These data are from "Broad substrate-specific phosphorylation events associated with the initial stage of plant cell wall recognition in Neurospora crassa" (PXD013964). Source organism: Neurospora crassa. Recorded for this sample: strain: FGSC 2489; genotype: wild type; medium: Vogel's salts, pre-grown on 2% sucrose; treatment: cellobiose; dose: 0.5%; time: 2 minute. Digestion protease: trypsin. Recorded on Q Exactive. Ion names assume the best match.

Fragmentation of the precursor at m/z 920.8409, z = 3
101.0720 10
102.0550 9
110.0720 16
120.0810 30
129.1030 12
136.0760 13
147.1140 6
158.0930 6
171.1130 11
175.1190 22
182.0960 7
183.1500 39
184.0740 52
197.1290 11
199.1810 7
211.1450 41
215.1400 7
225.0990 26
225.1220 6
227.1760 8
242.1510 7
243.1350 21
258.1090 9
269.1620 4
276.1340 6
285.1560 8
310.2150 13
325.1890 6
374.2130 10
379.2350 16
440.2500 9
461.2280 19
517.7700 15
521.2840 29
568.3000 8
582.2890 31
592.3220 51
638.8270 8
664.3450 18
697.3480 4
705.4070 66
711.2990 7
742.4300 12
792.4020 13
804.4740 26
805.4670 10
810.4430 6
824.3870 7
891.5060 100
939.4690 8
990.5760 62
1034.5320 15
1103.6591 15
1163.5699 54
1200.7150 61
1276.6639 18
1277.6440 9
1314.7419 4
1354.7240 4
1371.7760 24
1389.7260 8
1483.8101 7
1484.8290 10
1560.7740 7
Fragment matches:
- 175.1190: y1 +R
- 374.2130: y3 +QA
- 521.2840: y4 +F
- 592.3220: y5 +A
- 705.4070: y6 +L
- 804.4740: y7 +V
- 891.5060: y8 +S
- 990.5760: y9 +V
- 1103.6591: y10 +L
- 1200.7150: y11 +P
- 1314.7419: y12 +N
- 1371.7760: y13 +G
- 225.0990: b2 +SH
- 664.3450: b6
- 792.4020: b7 +Q
- 461.2280: b8 2+ +E
- 1034.5320: b9 +L
- 517.7700: b9 2+
- 1163.5699: b10 +E
- 582.2890: b10 2+
- 1276.6639: b11 +I
- 638.8270: b11 2+
- 1389.7260: b12 +L
- 158.0930: y1-NH3
- 171.1130: internal LG
- 183.1500: internal PL-CO
- 197.1290: internal TL-H2O
- 199.1810: internal IL-CO
- 211.1450: internal PL
- 215.1400: internal TL
- 225.1220: internal EL-H2O
- 227.1760: internal IL
- 242.1510: internal LQ
- 243.1350: internal EL
- 258.1090: internal QE
- 276.1340: internal FQ
- 285.1560: internal LGN
- 310.2150: internal PLV
- 325.1890: internal NPL
- 440.2500: internal PTLQ
- 697.3480: internal PTLQQE
- 101.0720: imm. Q
- 102.0550: imm. E
- 110.0720: imm. H
- 120.0810: imm. F
Likeliest peptide: SHPTLQQELEILGNPLVSVLAFQAR (confidence 99%)
Modified residues: none
Chemical formula: C124H202N34O37
Error: +1.4 ppm
Bond coverage: 19 of 24
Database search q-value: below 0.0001
Protein match: sphinganine-1-phosphate aldolase (NCU06761, Q1K8S9)
Position in protein: 439-463
Protein's organism: Neurospora crassa
Measured neutral mass: 2759.501 Da
Order taken from the database: S1-H2, P3-Q6, Q23-A24